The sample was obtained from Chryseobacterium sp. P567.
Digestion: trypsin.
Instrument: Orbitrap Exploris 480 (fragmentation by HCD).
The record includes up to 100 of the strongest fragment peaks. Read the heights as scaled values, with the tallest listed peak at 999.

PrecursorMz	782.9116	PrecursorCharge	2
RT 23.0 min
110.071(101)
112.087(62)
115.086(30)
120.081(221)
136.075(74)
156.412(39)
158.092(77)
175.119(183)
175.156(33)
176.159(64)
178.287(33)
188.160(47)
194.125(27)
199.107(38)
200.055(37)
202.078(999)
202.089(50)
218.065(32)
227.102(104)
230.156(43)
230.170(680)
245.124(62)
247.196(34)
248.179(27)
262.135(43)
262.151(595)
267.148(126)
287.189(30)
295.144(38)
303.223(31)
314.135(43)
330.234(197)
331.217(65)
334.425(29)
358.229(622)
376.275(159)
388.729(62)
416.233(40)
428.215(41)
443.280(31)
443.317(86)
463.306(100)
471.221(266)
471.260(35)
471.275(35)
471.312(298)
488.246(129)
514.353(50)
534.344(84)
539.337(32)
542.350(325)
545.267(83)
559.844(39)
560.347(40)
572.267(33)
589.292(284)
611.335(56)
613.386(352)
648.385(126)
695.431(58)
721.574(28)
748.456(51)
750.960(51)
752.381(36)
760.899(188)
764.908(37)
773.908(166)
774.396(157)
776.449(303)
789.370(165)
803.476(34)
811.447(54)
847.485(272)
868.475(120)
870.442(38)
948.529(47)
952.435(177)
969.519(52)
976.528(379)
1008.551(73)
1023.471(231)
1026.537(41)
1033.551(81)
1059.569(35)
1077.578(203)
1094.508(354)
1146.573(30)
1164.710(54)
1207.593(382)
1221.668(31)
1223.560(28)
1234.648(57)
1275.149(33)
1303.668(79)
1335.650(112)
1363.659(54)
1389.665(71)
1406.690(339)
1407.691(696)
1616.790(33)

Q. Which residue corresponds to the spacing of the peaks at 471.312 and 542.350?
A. The separation is 71.038, consistent with alanine (A) at residue mass 71.037.

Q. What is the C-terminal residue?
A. Arginine, written R.

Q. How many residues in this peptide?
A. A total of 12 residues.

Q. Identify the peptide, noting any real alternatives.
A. (+229.16)-QLAAYAETPESR
ID confidence: confident
Could also be: none in contention

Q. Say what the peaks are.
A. 112.087 is R-NH3 immonium; 136.075 is Y immonium; 158.092 is y1-NH3; 175.119 is y1; 199.107 is int(TP); 227.102 is int(PE); 230.170 is tag ion; 245.124 is y2-NH3; 262.151 is y2; 314.135 is int(PES); 330.234 is a1; 358.229 is b1; 443.317 is a2; 471.221 is y4-NH3; 471.312 is b2; 488.246 is y4; 514.353 is a3; 542.350 is b3; 572.267 is y5-NH3; 589.292 is y5; 613.386 is b4; 748.456 is a5; 773.908 is precursor-H2O^2; 774.396 is precursor-NH3^2; 776.449 is b5; 789.370 is y7; 847.485 is b6; 948.529 is a7; 952.435 is y8; 976.528 is b7; 1023.471 is y9; 1059.569 is b8-H2O; 1077.578 is b8; 1094.508 is y10; 1207.593 is y11; 1303.668 is b10

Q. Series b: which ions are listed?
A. b1, b2, b3, b4, b5, b6, b7, b8 and b10.

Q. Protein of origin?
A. Tetratricopeptide repeat protein (EU348_20575, A0A411DSV3, Chryseobacterium indologenes), residues 130 to 141.

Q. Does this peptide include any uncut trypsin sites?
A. No missed sites.

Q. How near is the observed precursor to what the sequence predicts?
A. The calculated value is m/z 782.9121, and the resulting error is -0.6 ppm.